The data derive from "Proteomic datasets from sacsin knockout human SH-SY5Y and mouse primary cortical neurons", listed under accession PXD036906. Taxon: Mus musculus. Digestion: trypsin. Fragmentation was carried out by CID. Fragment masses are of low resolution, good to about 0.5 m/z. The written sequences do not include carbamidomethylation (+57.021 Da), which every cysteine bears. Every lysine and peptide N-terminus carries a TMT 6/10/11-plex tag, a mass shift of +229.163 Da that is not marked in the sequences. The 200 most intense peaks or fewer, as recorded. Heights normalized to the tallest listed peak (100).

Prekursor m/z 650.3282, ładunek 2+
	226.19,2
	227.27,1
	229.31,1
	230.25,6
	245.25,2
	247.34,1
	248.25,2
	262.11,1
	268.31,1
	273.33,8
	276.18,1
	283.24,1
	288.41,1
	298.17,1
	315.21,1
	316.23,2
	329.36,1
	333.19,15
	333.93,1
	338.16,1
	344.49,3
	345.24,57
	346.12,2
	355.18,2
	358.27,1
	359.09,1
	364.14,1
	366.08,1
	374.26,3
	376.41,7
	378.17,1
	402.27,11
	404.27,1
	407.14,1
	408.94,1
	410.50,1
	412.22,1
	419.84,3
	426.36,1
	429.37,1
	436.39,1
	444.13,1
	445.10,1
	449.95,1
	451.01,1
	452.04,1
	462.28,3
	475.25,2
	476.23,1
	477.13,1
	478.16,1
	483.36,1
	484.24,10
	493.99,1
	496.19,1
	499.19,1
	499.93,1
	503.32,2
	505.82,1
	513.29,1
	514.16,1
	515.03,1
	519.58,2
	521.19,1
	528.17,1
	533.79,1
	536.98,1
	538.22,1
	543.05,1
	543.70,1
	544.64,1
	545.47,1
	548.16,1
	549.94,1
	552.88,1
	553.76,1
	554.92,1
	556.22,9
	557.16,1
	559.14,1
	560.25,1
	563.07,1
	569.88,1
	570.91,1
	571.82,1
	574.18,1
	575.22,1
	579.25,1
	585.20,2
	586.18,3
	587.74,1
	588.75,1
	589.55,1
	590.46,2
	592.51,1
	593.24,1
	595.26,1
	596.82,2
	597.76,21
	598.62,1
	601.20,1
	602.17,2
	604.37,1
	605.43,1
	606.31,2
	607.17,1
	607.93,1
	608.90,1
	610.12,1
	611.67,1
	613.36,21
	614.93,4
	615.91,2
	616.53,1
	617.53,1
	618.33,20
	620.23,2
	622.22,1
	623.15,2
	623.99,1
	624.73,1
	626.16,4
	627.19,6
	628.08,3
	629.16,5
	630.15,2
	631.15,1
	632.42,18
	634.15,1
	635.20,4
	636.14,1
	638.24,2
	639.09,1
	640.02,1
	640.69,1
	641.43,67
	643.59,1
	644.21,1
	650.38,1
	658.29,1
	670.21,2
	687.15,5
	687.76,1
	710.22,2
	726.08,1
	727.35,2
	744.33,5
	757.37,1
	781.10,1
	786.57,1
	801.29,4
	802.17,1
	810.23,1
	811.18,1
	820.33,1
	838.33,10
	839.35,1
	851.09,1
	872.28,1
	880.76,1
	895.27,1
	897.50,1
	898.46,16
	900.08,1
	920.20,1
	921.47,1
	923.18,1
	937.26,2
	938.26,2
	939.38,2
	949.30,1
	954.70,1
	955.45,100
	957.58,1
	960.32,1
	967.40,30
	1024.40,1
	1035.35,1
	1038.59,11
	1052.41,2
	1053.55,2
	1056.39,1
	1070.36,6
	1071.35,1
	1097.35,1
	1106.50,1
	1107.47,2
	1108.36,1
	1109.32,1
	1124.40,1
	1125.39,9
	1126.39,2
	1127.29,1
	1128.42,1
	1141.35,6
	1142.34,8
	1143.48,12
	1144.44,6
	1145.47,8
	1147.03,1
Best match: DGPGGPQEASR
Probability: 0.99
Molecular formula: C50[13C]4H87N16[15N]O20
Precursor mass error: +0.0 ppm
Intensity explained: 53%
Cleavages seen: 8 of 10
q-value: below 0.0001
Residues whose order the peaks leave open: P6-Q7, S10-R11
Assigned peaks:
- 333.19: y3
- 462.28: y4
- 744.33: y7
- 801.29: y8
- 898.46: y9
- 955.45: y10
- 345.24: b1
- 402.27: b2
- 556.22: b4
- 613.36: b5
- 838.33: b7
- 967.40: b8
- 1038.59: b9
- 1107.47: b10-H2O
- 374.26: a2
- 939.38: a8
- 641.43: prec-H2O++
- 557.16: b4 13C
- 802.17: y8 13C
- 839.35: b7 13C
- 1108.36: b10-H2O 13C